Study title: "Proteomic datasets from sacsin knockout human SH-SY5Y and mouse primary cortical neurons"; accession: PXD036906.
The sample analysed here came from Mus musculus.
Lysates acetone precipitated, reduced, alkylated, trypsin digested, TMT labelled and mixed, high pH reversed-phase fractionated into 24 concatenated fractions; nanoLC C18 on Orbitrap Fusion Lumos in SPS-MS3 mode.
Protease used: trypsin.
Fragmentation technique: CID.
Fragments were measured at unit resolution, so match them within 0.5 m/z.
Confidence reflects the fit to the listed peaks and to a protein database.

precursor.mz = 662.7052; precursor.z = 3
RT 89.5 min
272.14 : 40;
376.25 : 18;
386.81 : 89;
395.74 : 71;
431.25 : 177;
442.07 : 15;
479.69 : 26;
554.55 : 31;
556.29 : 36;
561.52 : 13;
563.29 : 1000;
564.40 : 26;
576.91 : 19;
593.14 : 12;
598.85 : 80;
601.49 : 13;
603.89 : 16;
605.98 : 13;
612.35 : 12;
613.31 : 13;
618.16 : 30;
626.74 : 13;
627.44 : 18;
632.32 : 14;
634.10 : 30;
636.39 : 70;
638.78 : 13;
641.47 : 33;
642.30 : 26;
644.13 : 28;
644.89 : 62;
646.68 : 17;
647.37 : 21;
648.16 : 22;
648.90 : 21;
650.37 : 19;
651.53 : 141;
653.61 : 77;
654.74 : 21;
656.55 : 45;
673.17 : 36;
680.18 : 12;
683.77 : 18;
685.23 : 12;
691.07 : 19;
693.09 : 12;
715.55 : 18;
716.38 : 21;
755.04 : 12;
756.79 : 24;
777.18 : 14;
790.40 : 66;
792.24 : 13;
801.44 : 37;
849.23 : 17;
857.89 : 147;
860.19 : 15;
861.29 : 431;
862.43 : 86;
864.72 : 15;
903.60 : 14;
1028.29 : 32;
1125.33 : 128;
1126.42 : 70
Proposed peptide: [+229.1629]-QVFSVAPPFEVNGLPR - high, 98%
Modified residues: a TMT 6/10/11-plex tag on the N-terminus
Mass error: +0.0 ppm
Bonds covered: 7 of 15
Protein: Tau-tubulin kinase 1 (Ttbk1, Q6PCN3)
Protein positions: 663-678
Species: Mus musculus
Order not shown by the fragments: Q1-S4, P8-V11, N12-G13, P15-R16
Annotated peaks:
563.29,y10++
861.29,b6
431.25,b6++
857.89,b14++
1125.33,y10
386.81,b5-H2O++
862.43,b6 iso1
598.85,y11++
1126.42,y10 iso1
790.40,b5
272.14,y2
801.44,b13++
556.29,y5
673.17,b4-H2O
1028.29,y9
648.16,y12++